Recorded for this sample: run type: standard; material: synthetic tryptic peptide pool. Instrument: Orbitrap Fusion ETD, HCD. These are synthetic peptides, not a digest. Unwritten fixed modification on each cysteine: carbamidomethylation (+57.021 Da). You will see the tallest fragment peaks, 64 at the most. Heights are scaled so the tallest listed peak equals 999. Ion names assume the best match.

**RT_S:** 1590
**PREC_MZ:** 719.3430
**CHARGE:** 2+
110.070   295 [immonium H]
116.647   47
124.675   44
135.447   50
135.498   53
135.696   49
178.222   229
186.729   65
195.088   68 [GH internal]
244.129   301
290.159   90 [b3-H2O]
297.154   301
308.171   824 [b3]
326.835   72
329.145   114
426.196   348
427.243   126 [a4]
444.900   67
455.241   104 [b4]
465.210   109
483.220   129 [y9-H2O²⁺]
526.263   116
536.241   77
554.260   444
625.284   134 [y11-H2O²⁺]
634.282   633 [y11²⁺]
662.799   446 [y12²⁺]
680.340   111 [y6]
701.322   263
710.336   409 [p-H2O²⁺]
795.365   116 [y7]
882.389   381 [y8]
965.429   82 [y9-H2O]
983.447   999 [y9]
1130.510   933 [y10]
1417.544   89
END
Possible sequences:
1. LGHFTSDTSSRMV (99%)
Mods: none
Elemental formula: C60H96N18O21S
Matched intensity: 67%
Residues the ladder does not order: T8-V13